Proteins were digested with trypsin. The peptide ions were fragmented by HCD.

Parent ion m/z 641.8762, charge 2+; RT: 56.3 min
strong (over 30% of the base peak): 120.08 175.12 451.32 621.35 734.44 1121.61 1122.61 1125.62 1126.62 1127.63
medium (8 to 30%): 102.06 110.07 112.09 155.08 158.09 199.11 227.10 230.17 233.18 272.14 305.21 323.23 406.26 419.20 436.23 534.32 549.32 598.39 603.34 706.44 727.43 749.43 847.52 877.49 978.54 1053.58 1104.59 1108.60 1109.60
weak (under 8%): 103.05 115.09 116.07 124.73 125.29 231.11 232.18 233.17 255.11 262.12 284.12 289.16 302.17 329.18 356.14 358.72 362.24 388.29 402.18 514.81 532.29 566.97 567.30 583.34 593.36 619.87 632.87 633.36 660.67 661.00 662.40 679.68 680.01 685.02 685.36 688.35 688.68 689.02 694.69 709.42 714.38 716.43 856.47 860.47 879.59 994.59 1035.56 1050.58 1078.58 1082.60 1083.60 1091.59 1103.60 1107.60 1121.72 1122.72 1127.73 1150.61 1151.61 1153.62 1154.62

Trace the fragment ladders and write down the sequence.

The precursor is at m/z 641.8762, its charge is 2+, and its neutral mass is 1281.738 Da.

y ladder, starting at 19.018 for water plus a proton, read from the C-terminus:
y1 175.12: +156.10 = R
y2 289.16: +114.04 = N
y3 436.23: +147.07 = F
y4 549.32: +113.09 = L/I
y5 662.40: +113.08 = L/I
y6 749.43: +87.03 = S
y7 877.49: +128.06 = Q
Between the last y ion and the whole peptide (MH+): 405.26 = T with the terminal +304.21

b ions, from the N-terminus, starting at a proton (1.007):
b1 406.26: +405.25 = T with the terminal +304.21
b2 534.32: +128.06 = Q
b3 621.35: +87.03 = S
b4 734.44: +113.09 = L/I
b5 847.52: +113.08 = L/I
b6 994.59: +147.07 = F
Interval from the last b ion to the full peptide (MH+ less H2O): 270.14 = perhaps N + R (order unknown)

matched_peptide = [TMTpro]-TQSILFNR; calculated_mass = 1281.737 Da. Note that the steps do not separate L from I.

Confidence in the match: secure, 99%
Peak identities: 112.09 (immonium R-NH3), 120.08 (immonium F), 158.09 (y(1)-NH3), 175.12 (y(1)), 272.14 (y(2)-NH3), 289.16 (y(2)), 305.21 (whole tag), 329.18 (QSI internal), 406.26 (b(1)), 419.20 (y(3)-NH3), 436.23 (y(3)), 532.29 (y(4)-NH3), 534.32 (b(2)), 549.32 (y(4)), 593.36 (a(3)), 603.34 (b(3)-H2O), 621.35 (b(3)), 632.87 (prec-H2O 2+), 633.36 (prec-NH3 2+), 662.40 (y(5)), 706.44 (a(4)), 716.43 (b(4)-H2O), 734.44 (b(4)), 749.43 (y(6)), 847.52 (b(5)), 860.47 (y(7)-NH3), 877.49 (y(7)), 994.59 (b(6))